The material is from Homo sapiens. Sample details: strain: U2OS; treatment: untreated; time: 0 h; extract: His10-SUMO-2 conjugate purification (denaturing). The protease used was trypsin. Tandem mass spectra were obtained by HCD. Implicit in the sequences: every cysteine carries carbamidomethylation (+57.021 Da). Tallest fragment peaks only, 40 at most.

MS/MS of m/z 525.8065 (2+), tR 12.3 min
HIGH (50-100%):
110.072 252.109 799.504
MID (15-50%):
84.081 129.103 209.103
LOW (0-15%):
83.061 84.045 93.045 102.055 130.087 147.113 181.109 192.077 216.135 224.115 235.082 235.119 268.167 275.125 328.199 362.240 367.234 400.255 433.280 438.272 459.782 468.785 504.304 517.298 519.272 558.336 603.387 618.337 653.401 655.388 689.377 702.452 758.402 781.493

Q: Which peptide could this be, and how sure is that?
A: (carb)-AHPVAVASKK (0.99)

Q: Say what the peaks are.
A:
  110.072 Imm-H
  799.504 y_8
  252.109 b_2
  129.103 y_1-H2O
  84.081 Imm-K-NH3
  147.113 y_1
  468.785 y_9^2
  224.115 a_2
  216.135 internal SK
  130.087 y_1-NH3
  603.387 y_6
  433.280 y_4
  618.337 b_6
  438.272 internal PVAVA
  400.255 y_8^2
  268.167 internal PVA
  517.298 precursor-NH3^2
  781.493 y_8-H2O
  362.240 y_3
  367.234 internal PVAV
  689.377 b_7
  459.782 y_9-H2O^2
  702.452 y_7
  235.119 internal HP
  758.402 b_8-H2O
  519.272 b_5